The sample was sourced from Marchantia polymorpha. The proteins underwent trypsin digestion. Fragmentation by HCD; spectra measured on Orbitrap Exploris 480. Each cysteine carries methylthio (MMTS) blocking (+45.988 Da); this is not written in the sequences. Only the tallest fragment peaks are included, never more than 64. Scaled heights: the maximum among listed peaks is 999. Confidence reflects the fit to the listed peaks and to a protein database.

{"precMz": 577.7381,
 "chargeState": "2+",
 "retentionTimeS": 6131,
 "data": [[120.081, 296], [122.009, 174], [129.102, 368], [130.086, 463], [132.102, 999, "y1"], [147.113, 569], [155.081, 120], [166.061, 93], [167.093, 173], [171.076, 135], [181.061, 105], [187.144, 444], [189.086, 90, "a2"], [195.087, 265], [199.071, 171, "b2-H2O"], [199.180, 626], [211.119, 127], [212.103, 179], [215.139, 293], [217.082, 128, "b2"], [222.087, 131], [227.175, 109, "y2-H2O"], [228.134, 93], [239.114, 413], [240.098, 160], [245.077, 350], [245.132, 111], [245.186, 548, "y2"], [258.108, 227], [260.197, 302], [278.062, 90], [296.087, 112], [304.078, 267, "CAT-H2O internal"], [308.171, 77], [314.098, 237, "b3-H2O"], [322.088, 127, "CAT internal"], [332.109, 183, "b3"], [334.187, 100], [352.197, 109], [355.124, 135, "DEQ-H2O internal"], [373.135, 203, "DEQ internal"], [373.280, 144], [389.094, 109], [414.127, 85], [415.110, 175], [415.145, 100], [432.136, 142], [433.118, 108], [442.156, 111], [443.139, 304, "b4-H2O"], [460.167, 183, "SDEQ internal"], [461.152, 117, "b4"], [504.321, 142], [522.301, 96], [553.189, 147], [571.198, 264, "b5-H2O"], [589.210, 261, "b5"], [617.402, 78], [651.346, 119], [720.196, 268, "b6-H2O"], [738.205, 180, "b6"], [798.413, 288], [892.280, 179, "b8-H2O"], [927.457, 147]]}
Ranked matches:
- ESDEQCATLL - firm, 99%
Modified residues: only the fixed ones
Calculated mass: 1153.4631 Da
Precursor error: -1.3 ppm
Explained intensity: 36%
Termini: one end was not made by the enzyme